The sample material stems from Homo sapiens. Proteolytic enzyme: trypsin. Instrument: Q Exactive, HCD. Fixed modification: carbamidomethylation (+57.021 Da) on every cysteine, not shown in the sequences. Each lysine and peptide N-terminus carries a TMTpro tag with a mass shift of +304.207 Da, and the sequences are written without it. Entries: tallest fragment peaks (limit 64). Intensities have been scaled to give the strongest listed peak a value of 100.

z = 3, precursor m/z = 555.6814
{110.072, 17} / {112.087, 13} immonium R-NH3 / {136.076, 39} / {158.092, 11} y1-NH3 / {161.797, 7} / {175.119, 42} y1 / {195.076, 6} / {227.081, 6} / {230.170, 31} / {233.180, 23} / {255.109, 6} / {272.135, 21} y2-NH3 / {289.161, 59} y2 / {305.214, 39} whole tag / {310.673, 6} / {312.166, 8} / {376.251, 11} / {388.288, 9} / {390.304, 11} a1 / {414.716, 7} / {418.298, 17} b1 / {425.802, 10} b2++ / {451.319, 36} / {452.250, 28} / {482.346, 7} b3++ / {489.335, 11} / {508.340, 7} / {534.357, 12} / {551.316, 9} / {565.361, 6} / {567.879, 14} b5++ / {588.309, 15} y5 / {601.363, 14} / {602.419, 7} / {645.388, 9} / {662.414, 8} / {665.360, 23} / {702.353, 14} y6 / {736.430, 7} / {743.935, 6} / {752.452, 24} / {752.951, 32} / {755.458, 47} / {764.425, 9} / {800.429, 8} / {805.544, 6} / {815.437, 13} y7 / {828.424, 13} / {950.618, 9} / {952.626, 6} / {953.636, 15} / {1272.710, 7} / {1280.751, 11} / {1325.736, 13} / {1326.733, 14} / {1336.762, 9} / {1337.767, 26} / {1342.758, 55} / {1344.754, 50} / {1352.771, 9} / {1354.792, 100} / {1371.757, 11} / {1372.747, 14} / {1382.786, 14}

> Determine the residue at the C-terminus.
R, arginine.

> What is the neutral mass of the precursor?
Taking the proton mass 1.00728 off the m/z and then multiplying by 3 gives 1664.022 Da.

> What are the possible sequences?
1) IKLNGLENR	0.99